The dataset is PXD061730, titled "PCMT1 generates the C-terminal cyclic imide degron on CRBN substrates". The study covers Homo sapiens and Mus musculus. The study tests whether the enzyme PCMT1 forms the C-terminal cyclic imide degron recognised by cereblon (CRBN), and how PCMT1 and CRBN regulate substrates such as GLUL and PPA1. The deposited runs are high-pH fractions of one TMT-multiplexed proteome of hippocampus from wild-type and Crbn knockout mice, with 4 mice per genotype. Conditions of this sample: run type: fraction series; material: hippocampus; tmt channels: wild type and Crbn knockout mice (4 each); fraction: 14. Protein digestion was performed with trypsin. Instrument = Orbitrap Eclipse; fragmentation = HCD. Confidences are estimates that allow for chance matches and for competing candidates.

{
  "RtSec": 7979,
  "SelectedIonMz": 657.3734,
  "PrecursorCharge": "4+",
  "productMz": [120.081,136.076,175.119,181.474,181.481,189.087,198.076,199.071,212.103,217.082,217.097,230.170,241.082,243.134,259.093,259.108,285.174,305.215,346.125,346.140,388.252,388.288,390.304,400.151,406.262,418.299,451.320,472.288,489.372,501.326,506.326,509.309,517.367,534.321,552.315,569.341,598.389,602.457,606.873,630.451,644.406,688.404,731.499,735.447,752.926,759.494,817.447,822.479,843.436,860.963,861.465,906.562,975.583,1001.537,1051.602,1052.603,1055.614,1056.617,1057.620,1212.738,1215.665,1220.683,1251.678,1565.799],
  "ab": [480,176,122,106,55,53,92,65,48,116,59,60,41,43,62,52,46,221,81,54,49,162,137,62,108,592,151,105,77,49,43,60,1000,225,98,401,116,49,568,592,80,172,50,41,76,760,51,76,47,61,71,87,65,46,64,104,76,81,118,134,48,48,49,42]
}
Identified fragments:
175.119 y(1)+
472.288 y(4)+
569.341 y(5)+
285.174 y(5)++
501.326 y(6)++
1212.738 y(8)+
606.873 y(8)++
688.404 y(9)++
752.926 y(10)++
817.447 y(11)++
860.963 y(12)++
418.299 b(1)+
517.367 b(2)+
630.451 b(3)+
759.494 b(4)+
906.562 b(5)+
1251.678 b(8)+
552.315 y(5)-NH3+
975.583 b(6)-H2O+
390.304 a(1)+
489.372 a(2)+
602.457 a(3)+
731.499 a(4)+
189.087 internal-SE-CO
199.071 internal-SE-H2O
212.103 internal-PN
217.082 internal-SE
241.082 internal-EE-H2O
243.134 internal-IE
259.093 internal-EE
346.125 internal-SEE
644.406 internal-PNK(tmtpro)
120.081 Imm-F
136.076 Imm-Y
305.215 cleaved tag
861.465 y(12)++ 13C
Best match: (tmtpro)-LVIEFSEEYPNK(tmtpro)PPTVR (0.99)
PTMs: a TMTpro tag on the N-terminus and a TMTpro tag on K12
Precursor mass error: -0.7 ppm
Cleavages seen: 13 of 16
Protein: Ubiquitin-conjugating enzyme E2 B (UBE2B, P63146)
Location: 55-71
Stretches of unproven order: P10-N11, P14-V16